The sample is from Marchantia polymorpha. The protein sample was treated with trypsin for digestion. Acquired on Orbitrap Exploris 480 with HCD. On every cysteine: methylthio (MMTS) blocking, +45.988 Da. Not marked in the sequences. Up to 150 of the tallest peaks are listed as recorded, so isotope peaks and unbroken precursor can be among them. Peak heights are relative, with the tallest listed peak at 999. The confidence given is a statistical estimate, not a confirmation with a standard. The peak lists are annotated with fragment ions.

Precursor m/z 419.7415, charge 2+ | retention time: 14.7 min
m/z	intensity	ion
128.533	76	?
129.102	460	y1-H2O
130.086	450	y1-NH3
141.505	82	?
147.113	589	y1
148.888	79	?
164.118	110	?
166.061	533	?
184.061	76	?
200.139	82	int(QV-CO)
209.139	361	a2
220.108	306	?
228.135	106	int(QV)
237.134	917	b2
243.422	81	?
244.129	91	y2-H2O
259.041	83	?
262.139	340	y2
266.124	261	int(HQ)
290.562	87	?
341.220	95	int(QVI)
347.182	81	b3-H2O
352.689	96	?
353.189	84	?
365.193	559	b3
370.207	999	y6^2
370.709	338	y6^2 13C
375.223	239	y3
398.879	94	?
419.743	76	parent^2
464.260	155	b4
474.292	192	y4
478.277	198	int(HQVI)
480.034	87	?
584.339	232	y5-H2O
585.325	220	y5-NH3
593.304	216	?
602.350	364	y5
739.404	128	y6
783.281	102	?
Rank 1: VHQVIDK (prob. 99%)
Modifications: none
Chemical formula: C37H63N11O11
Mass error: -2.9 ppm
Matched intensity: 77%
Precursor neutral mass: 837.468 Da
Order not fixed by the main ion series: none